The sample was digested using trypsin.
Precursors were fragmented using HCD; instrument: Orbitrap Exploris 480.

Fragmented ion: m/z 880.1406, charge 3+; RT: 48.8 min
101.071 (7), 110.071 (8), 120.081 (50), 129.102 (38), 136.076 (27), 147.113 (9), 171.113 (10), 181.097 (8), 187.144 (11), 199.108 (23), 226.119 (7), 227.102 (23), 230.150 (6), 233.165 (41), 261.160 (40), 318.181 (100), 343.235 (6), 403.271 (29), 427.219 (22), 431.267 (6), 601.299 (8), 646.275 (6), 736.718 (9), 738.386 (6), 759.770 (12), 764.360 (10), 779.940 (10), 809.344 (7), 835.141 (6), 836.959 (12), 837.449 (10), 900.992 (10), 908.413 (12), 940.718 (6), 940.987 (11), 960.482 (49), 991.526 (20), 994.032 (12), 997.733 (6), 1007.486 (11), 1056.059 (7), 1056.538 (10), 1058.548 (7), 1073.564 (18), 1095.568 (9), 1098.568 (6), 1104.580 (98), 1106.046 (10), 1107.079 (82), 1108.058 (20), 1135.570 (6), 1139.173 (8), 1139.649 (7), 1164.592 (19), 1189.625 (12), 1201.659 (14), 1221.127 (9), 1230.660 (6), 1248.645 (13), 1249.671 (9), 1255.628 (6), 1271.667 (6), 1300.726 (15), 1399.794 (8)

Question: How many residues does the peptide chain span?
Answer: Its length is 24 residues.

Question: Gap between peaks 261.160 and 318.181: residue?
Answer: The separation is 57.021, consistent with glycine (G) at residue mass 57.021.

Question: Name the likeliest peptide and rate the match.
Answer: FLGLPETGGGFYVVKLPVYGSFYK (0.99)

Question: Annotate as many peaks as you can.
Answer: 120.081 = immonium F | 129.102 = y1-H2O | 136.076 = immonium Y | 147.113 = y1 | 171.113 = internal LG | 199.108 = internal PE-CO | 227.102 = internal PE | 233.165 = a2 | 261.160 = b2 | 318.181 = b3 | 403.271 = a4 | 431.267 = b4 | 601.299 = y5 | 764.360 = y6 | 940.987 = y17++ | 960.482 = y8 | 991.526 = y18++ | 1056.059 = y19++ | 1056.538 = y9-NH3 | 1073.564 = y9 | 1095.568 = y20-H2O++ | 1104.580 = y20++ | 1189.625 = y22++ | 1201.659 = y10 | 1300.726 = y11 | 1399.794 = y12

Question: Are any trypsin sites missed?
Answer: Missed cleavages: 1; C-terminal to K15.

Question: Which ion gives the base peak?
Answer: At m/z 318.181: b3, corresponding to the first 3 residues (FLG), charge 1+.